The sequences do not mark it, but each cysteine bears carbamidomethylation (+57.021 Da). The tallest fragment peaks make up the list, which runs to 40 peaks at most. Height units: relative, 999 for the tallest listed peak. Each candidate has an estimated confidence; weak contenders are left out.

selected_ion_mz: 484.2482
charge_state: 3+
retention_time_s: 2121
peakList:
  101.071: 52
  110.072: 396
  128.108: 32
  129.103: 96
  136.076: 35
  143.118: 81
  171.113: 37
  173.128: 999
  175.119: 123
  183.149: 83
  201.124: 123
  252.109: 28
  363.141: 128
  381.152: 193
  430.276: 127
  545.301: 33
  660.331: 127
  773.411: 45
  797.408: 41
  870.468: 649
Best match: TVENHPIDDAALR - 0.99
Chemical formula: C61H99N19O22
Theoretical neutral mass: 1449.7212 Da
Mass error: +1.1 ppm
Intensity explained: 87%
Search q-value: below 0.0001
Measured neutral mass: 1449.723 Da
Marked peaks:
immonium H	110.07
a2	173.13
y1	175.12
b2	201.12
internal NH	252.11
internal ENH-H2O	363.14
internal ENH	381.15
y4	430.28
y5	545.30
y6	660.33
y7	773.41
y8	870.47

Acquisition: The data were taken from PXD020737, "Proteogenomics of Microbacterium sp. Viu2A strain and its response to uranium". The origin of the sample is Microbacterium sp. Sample conditions: strain: Viu2A. The proteins had been digested by trypsin. Source instrument: Q Exactive HF.